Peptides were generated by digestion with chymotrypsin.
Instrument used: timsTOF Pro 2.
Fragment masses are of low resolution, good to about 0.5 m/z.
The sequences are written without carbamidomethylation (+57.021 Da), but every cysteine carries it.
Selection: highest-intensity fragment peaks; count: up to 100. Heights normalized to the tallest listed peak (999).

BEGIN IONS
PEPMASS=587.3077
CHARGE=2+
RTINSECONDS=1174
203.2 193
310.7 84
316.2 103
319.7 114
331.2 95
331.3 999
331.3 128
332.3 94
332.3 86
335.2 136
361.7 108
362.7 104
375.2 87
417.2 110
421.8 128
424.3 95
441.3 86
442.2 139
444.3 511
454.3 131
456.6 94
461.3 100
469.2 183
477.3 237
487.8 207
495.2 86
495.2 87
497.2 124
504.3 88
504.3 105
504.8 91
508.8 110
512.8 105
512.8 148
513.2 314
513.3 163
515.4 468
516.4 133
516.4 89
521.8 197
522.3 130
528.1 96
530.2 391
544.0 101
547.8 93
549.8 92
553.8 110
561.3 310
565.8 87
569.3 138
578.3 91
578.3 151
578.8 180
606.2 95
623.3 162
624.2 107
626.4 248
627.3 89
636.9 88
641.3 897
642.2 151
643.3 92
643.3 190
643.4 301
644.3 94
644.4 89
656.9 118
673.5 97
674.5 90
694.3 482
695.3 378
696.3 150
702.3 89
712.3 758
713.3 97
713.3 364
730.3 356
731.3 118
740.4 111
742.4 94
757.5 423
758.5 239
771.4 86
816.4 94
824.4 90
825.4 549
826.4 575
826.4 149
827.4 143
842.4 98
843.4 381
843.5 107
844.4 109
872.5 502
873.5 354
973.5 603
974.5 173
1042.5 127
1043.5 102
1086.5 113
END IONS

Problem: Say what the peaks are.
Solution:
203.2	y2
331.3	y3
417.2	b4
444.3	y4
513.2	b5-H2O
515.4	y5
516.4	y5 M+1
578.3	p-H2O^2
626.4	y6-NH3
627.3	y6-NH3 M+1
641.3	b6-H2O
643.4	y6
644.3	y6 M+1
712.3	b7-H2O
730.3	b7
731.3	b7 M+1
740.4	y7-NH3
757.5	y7
758.5	y7 M+1
825.4	b8-H2O
826.4	b8-NH3
843.4	b8
872.5	y8
873.5	y8 M+1
973.5	y9
974.5	y9 M+1
1042.5	b10
1043.5	b10 M+1

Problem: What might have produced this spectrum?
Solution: {"EATDNQAIKAL": "firm, 99%"}

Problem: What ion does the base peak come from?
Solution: Peak at m/z 331.3, assigned y3: the last 3 residues (KAL), charge 1+.

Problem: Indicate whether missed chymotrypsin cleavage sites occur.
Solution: It has none.

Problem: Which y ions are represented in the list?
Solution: y2, y3, y4, y5, y6, y7, y8 and y9.